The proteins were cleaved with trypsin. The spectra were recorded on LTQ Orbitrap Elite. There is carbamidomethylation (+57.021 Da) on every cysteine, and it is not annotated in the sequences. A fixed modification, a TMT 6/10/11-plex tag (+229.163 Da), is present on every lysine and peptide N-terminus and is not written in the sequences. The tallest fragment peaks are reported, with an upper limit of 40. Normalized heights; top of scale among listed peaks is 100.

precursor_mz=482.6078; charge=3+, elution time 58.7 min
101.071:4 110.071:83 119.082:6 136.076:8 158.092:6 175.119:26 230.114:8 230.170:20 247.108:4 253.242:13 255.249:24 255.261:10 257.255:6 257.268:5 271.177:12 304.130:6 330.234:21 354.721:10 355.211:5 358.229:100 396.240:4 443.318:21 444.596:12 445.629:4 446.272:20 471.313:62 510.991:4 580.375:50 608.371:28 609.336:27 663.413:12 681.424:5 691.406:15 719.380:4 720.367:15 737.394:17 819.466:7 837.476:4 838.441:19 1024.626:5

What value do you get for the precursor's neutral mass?
Take the m/z, subtract 1.00728, multiply what remains by 3, and you get 1444.802 Da.

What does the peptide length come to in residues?
The peptide is 10 residues long.

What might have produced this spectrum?
QIHTQYSALR [very high, 99%]

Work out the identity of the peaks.
m/z 175.12: y1
m/z 446.27: y4
m/z 609.34: y5
m/z 737.39: y6
m/z 838.44: y7
m/z 358.23: b1
m/z 471.31: b2
m/z 608.37: b3
m/z 355.21: b4^2+
m/z 837.48: b5
m/z 158.09: y1-NH3
m/z 271.18: y2-NH3
m/z 719.38: y6-H2O
m/z 720.37: y6-NH3
m/z 691.41: b4-H2O
m/z 819.47: b5-H2O
m/z 330.23: a1
m/z 443.32: a2
m/z 580.38: a3
m/z 230.11: int TQ
m/z 101.07: immonium Q
m/z 110.07: immonium H
m/z 136.08: immonium Y
m/z 230.17: cleaved tag

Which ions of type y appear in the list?
y1, y4, y5, y6 and y7.

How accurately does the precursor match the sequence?
Calc. m/z 482.6069, error +1.8 ppm.